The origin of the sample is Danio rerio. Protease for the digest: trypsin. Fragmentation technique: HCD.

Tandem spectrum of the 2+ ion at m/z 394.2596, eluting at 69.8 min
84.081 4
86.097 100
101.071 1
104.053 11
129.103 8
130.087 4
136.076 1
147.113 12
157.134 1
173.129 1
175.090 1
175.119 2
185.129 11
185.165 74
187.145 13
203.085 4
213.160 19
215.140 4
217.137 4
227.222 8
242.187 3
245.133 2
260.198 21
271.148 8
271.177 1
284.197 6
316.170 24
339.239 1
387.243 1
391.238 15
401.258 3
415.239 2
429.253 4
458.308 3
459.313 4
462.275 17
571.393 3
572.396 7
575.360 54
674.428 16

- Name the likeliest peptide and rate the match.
  - LVLAMLK - 99%

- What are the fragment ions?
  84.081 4 immonium K-NH3
86.097 100 immonium L/I
101.071 1 unassigned
104.053 11 immonium M
129.103 8 y1-H2O
130.087 4 y1-NH3
136.076 1 unassigned
147.113 12 y1
157.134 1 internal-LA-CO
173.129 1 unassigned
175.090 1 internal-AM-CO
175.119 2 unassigned
185.129 11 internal-LA
185.165 74 a2
187.145 13 unassigned
203.085 4 internal-AM
213.160 19 b2
215.140 4 unassigned
217.137 4 internal-ML-CO
227.222 8 unassigned
242.187 3 y2-H2O
245.133 2 internal-ML
260.198 21 y2
271.148 8 unassigned
271.177 1 unassigned
284.197 6 internal-VLA
316.170 24 internal-LAM
339.239 1 unassigned
387.243 1 unassigned
391.238 15 y3
401.258 3 unassigned
415.239 2 internal-VLAM
429.253 4 internal-LAML
458.308 3 unassigned
459.313 4 unassigned
462.275 17 y4
571.393 3 unassigned
572.396 7 unassigned
575.360 54 y5
674.428 16 y6